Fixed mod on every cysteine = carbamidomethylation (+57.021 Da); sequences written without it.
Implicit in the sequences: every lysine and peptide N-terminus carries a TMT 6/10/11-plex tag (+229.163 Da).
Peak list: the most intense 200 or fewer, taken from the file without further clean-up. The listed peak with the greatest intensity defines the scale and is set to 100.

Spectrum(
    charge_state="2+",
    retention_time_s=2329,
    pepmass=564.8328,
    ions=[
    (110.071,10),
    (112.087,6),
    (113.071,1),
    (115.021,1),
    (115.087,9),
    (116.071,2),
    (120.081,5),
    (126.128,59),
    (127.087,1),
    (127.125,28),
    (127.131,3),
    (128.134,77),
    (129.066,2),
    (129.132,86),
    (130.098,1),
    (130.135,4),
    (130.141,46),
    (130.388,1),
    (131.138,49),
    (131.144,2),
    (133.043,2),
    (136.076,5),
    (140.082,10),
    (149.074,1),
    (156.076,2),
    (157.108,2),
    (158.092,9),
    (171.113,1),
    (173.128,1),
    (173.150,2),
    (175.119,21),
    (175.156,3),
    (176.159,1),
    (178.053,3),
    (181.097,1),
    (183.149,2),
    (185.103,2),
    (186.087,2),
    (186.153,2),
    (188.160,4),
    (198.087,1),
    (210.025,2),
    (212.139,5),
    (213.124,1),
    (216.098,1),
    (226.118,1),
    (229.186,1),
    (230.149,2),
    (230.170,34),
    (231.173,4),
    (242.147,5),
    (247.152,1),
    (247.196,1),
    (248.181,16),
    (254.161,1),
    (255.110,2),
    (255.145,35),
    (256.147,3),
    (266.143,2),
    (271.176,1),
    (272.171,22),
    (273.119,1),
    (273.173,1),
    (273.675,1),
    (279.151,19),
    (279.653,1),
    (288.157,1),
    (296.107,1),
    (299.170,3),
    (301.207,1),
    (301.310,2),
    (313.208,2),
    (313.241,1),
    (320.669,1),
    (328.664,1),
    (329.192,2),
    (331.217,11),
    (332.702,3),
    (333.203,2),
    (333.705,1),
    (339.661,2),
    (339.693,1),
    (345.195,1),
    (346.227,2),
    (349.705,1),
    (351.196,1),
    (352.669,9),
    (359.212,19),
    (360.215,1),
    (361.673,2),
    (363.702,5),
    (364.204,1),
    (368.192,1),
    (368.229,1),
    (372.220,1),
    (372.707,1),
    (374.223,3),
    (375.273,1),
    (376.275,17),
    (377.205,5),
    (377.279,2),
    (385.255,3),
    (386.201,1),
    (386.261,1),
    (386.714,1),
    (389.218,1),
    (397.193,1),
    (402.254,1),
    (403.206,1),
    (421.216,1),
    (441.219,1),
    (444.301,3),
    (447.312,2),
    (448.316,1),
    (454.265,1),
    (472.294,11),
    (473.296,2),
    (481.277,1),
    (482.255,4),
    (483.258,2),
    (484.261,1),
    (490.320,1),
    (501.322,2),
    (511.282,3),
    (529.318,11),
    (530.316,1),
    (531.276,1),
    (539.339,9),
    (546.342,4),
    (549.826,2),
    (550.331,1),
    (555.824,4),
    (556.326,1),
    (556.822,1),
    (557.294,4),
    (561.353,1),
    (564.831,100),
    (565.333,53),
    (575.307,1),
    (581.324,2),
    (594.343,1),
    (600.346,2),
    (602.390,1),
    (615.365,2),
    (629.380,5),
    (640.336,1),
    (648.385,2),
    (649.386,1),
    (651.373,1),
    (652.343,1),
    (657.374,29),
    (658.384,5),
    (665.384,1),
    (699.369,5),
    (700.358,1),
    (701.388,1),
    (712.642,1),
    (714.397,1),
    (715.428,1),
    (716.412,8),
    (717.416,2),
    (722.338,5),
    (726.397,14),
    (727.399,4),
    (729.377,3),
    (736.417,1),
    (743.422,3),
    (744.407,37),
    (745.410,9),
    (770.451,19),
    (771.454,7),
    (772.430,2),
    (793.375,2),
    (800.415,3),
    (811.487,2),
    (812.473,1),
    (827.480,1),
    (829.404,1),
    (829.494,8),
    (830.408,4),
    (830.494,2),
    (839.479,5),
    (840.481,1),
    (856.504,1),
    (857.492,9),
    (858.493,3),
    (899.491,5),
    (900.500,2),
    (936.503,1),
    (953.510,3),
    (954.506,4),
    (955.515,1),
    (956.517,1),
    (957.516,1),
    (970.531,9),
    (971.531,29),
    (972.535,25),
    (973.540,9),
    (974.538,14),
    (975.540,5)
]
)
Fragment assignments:
112.087 → immonium R-NH3
126.128 → tag reporter
127.125 → tag reporter
127.131 → tag reporter
128.134 → tag reporter
129.132 → tag reporter
130.135 → tag reporter
130.141 → tag reporter
131.138 → tag reporter
131.144 → tag reporter
157.108 → y1-H2O
158.092 → y1-NH3
171.113 → int LG
175.119 → y1
186.087 → int GQ
198.087 → int QS-H2O
216.098 → int QS
230.170 → cleaved tag
231.173 → cleaved tag isotope
254.161 → y2-H2O
255.110 → int GQS-H2O
255.145 → y2-NH3
256.147 → y2-NH3 isotope
272.171 → y2
273.119 → int GQS
273.173 → y2 isotope
299.170 → int LGQ
331.217 → a1
359.212 → b1
360.215 → b1 isotope
368.229 → y3-NH3
385.255 → y3
386.201 → int LGQS
386.261 → y3 isotope
444.301 → a2
472.294 → b2
473.296 → b2 isotope
501.322 → a3
529.318 → b3
555.824 → p-H2O^2+
556.326 → p-H2O^2+ isotope
564.831 → p^2+
565.333 → p^2+ isotope
600.346 → y5
629.380 → a4
640.336 → y6-NH3
657.374 → b4
716.412 → a5
717.416 → a5 isotope
726.397 → b5-H2O
727.399 → b5-H2O isotope
744.407 → b5
745.410 → b5 isotope
770.451 → y7
771.454 → y7 isotope
829.494 → a6
830.494 → a6 isotope
839.479 → b6-H2O
840.481 → b6-H2O isotope
857.492 → b6
858.493 → b6 isotope
Candidates, best first:
1) ELGQSLPR 99%
PTMs: only the fixed ones; Chemical formula: C46[13C]4H86N13[15N]O15; Calculated monoisotopic mass: 1127.6502 Da; Precursor error: +0.8 ppm; Intensity explained: 68%; Bond coverage: 7 of 7; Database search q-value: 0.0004; Residues the ladder does not order: none

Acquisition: The digestion used trypsin.